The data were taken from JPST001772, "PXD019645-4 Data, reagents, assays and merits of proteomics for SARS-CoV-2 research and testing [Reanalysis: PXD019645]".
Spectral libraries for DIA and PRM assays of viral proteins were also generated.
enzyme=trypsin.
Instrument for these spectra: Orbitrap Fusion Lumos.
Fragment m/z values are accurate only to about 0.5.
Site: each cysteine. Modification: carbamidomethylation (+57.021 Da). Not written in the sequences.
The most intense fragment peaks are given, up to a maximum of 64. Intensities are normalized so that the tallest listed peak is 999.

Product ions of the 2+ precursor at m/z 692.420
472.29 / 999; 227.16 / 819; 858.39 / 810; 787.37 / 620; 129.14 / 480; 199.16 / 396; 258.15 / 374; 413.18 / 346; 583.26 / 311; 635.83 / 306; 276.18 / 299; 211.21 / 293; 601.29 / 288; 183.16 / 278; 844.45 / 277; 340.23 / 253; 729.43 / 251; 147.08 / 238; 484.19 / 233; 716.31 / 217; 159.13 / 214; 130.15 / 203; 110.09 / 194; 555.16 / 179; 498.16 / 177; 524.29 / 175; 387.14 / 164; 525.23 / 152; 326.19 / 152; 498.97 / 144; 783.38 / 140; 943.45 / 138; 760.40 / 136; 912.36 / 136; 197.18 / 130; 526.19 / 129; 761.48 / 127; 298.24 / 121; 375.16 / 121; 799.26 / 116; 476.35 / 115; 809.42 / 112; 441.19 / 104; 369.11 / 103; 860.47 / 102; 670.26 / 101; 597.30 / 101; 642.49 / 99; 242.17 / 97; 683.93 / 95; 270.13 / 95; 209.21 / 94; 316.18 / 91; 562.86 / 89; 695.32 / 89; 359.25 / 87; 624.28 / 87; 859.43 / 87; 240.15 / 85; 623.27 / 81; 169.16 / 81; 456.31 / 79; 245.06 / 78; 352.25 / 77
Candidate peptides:
#1 KLQAVDSGLIALR - secure
Elemental formula: C61H110N18O18; Theoretical neutral mass: 1382.8245 Da; Bond coverage: 8 of 12; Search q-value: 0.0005; Measured neutral mass: 1382.825 Da; Order not fixed by the main ion series: K1-L2, Q3-A4, A11-R13
Peak identities:
y3 +ALR: 359.25
y4 +I: 472.29
y6 +GL: 642.49
y7 +S: 729.43
y8 +D: 844.45
y9 +V: 943.45
b2 +KL: 242.17
b4 +QA: 441.19
b8: 799.26
b9 +L: 912.36
y2-18: 270.13
b3-18: 352.25
a4: 413.18